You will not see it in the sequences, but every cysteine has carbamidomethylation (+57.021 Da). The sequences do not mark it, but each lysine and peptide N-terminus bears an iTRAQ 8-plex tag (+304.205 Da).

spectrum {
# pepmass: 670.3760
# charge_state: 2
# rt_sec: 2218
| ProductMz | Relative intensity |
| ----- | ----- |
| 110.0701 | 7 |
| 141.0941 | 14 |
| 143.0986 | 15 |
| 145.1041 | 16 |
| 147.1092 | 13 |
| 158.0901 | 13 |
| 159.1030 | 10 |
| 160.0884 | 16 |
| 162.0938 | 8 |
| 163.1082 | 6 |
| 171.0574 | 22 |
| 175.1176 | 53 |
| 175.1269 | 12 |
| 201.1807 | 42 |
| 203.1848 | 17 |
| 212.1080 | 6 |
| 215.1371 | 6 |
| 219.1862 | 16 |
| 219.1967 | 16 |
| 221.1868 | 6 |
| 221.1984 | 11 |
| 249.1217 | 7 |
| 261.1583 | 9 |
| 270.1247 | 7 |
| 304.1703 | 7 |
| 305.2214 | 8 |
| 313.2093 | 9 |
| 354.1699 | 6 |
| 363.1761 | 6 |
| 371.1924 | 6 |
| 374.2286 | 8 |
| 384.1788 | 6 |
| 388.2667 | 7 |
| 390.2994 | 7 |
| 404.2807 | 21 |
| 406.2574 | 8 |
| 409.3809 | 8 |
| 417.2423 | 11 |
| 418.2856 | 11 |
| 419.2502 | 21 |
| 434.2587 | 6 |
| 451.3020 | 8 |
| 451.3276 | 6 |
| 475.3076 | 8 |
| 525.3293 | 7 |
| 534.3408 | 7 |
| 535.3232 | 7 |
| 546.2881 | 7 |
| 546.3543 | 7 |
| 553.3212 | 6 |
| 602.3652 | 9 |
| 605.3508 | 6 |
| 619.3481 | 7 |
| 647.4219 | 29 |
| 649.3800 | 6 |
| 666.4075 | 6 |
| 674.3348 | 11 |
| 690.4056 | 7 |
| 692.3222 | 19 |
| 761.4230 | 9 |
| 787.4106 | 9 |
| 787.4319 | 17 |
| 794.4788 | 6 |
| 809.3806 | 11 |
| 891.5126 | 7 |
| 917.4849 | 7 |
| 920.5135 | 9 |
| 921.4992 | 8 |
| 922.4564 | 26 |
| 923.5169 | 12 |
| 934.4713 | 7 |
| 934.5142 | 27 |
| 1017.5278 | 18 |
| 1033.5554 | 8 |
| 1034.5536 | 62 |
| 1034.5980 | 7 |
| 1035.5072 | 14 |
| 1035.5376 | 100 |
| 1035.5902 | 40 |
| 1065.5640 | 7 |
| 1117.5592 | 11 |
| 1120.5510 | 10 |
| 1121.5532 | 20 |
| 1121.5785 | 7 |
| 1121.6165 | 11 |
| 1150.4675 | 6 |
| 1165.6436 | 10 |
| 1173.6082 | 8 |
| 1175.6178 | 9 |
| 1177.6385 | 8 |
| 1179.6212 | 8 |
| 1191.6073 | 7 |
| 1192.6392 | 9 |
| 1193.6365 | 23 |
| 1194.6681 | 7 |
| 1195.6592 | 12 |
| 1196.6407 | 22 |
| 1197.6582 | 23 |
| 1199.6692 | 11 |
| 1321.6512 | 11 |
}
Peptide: TFLQELER
Estimated confidence: 0.99
Could also be: none
Mods: only the fixed ones; Chemical formula: C53[13C]7H98N15[15N]O18; Error: -5.6 ppm; Protein match: Unconventional myosin-XVIIIa (Myo18a, Q9JMH9); Residues: 825-832; Species: Mus musculus; Measured neutral mass: 1338.737 Da
Annotated peaks: 175.1176 (y1), 417.2423 (y3), 546.2881 (y4), 674.3348 (y5), 787.4319 (y6), 934.5142 (y7), 406.2574 (b1), 553.3212 (b2), 666.4075 (b3), 794.4788 (b4), 923.5169 (b5), 1165.6436 (b7), 158.0901 (y1-NH3), 917.4849 (y7-NH3), 535.3232 (b2-H2O), 525.3293 (a2)

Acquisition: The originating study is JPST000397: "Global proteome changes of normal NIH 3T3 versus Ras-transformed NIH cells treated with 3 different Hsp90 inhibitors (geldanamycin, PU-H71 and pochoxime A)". This sample is of Mus musculus origin. The sample: material: cultured fibroblast cells; time: 24 h treatment; medium: DMEM with 10% fetal bovine serum; mixed in run: normal NIH-3T3 and Ras-transformed NIH-3T3 cells treated with vehicle (DMSO), geldanamycin, PU-H71 or pochoxime A. Digestion: trypsin. Run on TripleTOF 5600.